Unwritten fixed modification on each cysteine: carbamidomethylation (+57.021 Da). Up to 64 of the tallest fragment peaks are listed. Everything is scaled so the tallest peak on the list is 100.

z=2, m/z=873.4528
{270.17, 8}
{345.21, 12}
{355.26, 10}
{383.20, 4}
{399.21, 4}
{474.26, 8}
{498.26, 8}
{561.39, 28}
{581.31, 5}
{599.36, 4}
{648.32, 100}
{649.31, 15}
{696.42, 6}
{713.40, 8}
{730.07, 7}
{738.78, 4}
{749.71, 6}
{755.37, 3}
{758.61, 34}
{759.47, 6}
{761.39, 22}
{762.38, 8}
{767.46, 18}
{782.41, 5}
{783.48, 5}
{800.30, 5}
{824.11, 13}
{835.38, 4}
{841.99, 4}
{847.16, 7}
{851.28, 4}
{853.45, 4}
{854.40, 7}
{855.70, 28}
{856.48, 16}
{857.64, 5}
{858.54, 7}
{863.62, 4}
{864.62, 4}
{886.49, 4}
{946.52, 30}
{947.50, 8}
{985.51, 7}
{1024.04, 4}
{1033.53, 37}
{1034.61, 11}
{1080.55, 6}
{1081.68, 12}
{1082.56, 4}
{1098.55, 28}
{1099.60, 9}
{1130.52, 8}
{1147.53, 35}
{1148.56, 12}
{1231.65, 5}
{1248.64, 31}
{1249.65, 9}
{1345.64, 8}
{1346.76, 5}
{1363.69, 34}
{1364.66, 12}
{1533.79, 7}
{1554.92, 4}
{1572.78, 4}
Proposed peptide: VLGLDTNSANISSEAVR [near certain]
Modified residues: none; Formula: C72H124N22O28; Error: -2.6 ppm; Bonds covered: 13 of 16; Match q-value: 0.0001; Taxon: Trypanosoma brucei; Precursor neutral mass: 1744.891 Da; Order taken from the database: A9-N10, A15-R17
Identified fragments:
ion	m/z
b(3)	270.17
y(3)	345.21
a(4)	355.26
b(4)	383.20
y(4)	474.26
b(5)	498.26
y(5)	561.39
b(6)-18	581.31
b(6)	599.36
y(6)	648.32
y(6) M+1	649.31
b(7)-17	696.42
b(7)	713.40
y(14)^2	738.78
y(15)-18^2	758.61
y(7)	761.39
y(7) M+1	762.38
y(15)^2	767.46
b(8)-18	782.41
b(8)-17	783.48
b(8)	800.30
y(16)^2	824.11
b(9)-18	853.45
b(9)-17	854.40
y(9)	946.52
y(9) M+1	947.50
b(10)	985.51
y(10)	1033.53
y(10) M+1	1034.61
b(11)-18	1080.55
b(11)-17	1081.68
b(11)-17 M+1	1082.56
b(11)	1098.55
b(11) M+1	1099.60
y(11)-17	1130.52
y(11)	1147.53
y(11) M+1	1148.56
y(12)-17	1231.65
y(12)	1248.64
y(12) M+1	1249.65
y(13)-18	1345.64
y(13)-18 M+1	1346.76
y(13)	1363.69
y(13) M+1	1364.66
y(15)	1533.79

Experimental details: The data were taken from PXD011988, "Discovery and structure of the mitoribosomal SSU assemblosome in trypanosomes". Material from Trypanosoma brucei brucei TREU927 was analysed. The sample: strain: TREU927; material: affinity-purified mitoribosomal small subunit assembly intermediate. Digestion protease: trypsin. Instrument for these spectra: LTQ Orbitrap Elite. MS2 resolution: low (0.5 m/z tolerance).